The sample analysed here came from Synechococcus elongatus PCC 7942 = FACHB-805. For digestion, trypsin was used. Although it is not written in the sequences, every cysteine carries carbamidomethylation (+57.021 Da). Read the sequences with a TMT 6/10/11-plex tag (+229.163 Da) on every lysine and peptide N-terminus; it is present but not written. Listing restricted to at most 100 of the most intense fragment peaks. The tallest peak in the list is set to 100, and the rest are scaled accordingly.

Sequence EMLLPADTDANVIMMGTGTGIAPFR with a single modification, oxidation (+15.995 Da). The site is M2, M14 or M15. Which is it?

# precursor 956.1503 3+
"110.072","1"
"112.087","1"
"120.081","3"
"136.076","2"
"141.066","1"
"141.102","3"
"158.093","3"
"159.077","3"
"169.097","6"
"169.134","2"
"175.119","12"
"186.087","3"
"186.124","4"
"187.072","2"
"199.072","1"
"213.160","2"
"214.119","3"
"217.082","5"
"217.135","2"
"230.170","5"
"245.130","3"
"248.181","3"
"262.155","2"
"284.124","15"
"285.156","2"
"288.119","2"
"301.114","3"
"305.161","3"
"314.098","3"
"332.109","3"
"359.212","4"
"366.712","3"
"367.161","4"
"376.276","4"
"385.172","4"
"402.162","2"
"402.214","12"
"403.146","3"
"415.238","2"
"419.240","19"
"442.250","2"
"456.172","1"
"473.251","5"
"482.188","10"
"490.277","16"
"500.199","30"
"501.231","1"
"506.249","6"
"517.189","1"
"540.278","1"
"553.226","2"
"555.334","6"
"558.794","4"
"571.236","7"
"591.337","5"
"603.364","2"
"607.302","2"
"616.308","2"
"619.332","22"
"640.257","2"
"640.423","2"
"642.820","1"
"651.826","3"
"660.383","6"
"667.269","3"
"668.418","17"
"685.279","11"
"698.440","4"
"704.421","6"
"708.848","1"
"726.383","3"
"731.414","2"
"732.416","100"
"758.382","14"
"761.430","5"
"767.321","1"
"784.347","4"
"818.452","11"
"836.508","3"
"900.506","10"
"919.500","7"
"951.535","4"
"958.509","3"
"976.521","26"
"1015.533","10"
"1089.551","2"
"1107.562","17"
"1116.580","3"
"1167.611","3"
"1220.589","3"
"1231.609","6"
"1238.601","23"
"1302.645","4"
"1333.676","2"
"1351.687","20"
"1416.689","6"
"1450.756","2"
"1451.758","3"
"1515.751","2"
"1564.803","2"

Putting the modification on M2 matches b3 at 619.332, b4 at 732.416 and y12 at 1238.601; putting it on M14 does not. The ion evidence from b3 at 619.332, b4 at 732.416 and y12 at 1238.601 matches a modified M2 and not a modification on M15. The answer is M2, corresponding to EM(+15.99)LLPADTDANVIMMGTGTGIAPFR.

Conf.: firm, 99%
Annotated peaks:
- Imm-R-NH3, 112.087
- Imm-F, 120.081
- GT-H2O internal, 141.066
- PA-CO internal, 141.102
- y1-NH3, 158.093
- GT internal, 159.077
- PA internal, 169.097
- y1, 175.119
- AN internal, 186.087
- NV-CO internal, 186.124
- AD internal, 187.072
- DT-H2O internal, 199.072
- VI internal, 213.160
- NV internal, 214.119
- DT internal, 217.082
- IM-CO internal, 217.135
- cleaved tag, 230.170
- IM internal, 245.130
- PAD internal, 284.124
- ANV internal, 285.156
- ADT internal, 288.119
- DAN internal, 301.114
- y2-NH3, 305.161
- DTD-H2O internal, 314.098
- DTD internal, 332.109
- b1, 359.212
- PADT internal, 385.172
- TDAN internal, 402.162
- y3-NH3, 402.214
- ADTD internal, 403.146
- y3, 419.240
- b2-CH4SO, 442.250
- y4-NH3, 473.251
- y4, 490.277
- PADTD internal, 500.199
- b2, 506.249
- b3-CH4SO, 555.334
- PADTDA internal, 571.236
- a3, 591.337
- y5, 603.364
- b3, 619.332
- y6, 660.383
- b4-CH4SO, 668.418
- a4, 704.421
- b4, 732.416
- y7, 761.430
- y8, 818.452
- b6-CH4SO, 836.508
- b6, 900.506
- y9, 919.500
- b7-CH4SO, 951.535
- y10-H2O, 958.509
- y10, 976.521
- b7, 1015.533
- y11-H2O, 1089.551
- y11, 1107.562
- b8, 1116.580
- b9-CH4SO, 1167.611
- y12-H2O, 1220.589
- b9, 1231.609
- y12, 1238.601
- b10, 1302.645
- y13-H2O, 1333.676
- y13, 1351.687
- b11, 1416.689
- y14, 1450.756
- b12-CH4SO, 1451.758
- b12, 1515.751
- y15, 1564.803